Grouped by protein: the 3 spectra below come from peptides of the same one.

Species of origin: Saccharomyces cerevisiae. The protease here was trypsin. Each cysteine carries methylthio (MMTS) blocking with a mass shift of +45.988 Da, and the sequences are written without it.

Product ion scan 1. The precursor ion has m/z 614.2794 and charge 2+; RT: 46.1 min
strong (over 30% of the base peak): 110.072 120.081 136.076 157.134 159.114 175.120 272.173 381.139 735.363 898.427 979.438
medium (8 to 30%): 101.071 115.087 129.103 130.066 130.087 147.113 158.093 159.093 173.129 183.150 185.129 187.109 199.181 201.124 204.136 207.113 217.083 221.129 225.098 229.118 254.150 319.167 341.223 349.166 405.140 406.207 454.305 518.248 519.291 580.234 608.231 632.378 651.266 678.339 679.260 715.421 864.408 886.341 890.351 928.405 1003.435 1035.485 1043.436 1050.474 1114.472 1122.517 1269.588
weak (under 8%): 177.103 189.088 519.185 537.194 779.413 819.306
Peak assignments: 175.120 (y1 +R); 406.207 (y4 +SGS); 519.291 (y5 +I); 632.378 (y6 +L); 779.413 (y7 +M(+15.99)); 928.405 (y8 +C); 1043.436 (y9 +D); 1114.472 (y10 +A); 185.129 (b2 +IA); 158.093 (y1-NH3); 864.408 (y8-CH4SO); 979.438 (y9-CH4SO); 1050.474 (y10-CH4SO); 157.134 (a2)
Possible identities:
- IADCM(+15.99)LISGSR (0.99)

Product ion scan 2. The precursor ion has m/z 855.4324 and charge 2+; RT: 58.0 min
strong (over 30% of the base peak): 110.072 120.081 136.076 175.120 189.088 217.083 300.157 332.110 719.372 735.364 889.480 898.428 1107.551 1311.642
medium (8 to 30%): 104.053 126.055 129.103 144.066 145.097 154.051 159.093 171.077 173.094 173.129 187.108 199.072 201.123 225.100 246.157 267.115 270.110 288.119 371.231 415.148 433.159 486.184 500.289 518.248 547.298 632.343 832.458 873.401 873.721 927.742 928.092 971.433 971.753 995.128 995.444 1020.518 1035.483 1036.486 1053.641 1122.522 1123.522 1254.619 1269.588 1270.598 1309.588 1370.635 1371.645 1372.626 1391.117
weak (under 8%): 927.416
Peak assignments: 175.120 (y1 +R); 246.157 (y2 +A); 632.343 (y6); 719.372 (y7 +S); 832.458 (y8 +I); 889.480 (y9 +G); 1020.518 (y10 +M); 1107.551 (y11 +S); 1254.619 (y12 +F); 1311.642 (y13 +G); 300.157 (b3 +LAD); 270.110 (int(GTE-H2O)); 288.119 (int(GTE)); 104.053 (imm M); 120.081 (imm F)
Possible identities:
- LADVGFSMGISGTEVAR (0.99)

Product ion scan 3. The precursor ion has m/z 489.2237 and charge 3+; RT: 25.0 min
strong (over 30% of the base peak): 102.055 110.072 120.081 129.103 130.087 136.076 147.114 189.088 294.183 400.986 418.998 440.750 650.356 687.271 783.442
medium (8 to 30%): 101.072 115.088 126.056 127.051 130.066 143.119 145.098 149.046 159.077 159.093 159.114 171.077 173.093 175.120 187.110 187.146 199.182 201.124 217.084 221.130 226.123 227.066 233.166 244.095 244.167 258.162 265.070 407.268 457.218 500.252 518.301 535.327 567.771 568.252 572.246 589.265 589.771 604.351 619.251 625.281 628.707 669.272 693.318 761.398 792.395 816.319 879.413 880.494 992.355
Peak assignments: 147.114 (y1 +K); 294.183 (y2 +F); 407.268 (y3 +L); 535.327 (y4 +Q); 650.356 (y5 +D); 457.218 (b4); 572.246 (b5 +D); 687.271 (b6 +D); 816.319 (b7 +E); 129.103 (y1-H2O); 130.087 (y1-NH3); 518.301 (y4-NH3); 101.072 (imm Q); 102.055 (imm E); 120.081 (imm F)
Possible identities:
- GNREDDEDQLFK (0.99)

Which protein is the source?
Calcium-transporting ATPase 2 (PMC1, P38929).

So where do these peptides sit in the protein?
IADCMLISGSR (288-298), GNREDDEDQLFK (548-559), LADVGFSMGISGTEVAR (851-867).

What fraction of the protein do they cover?
3% (40 of 1173 residues).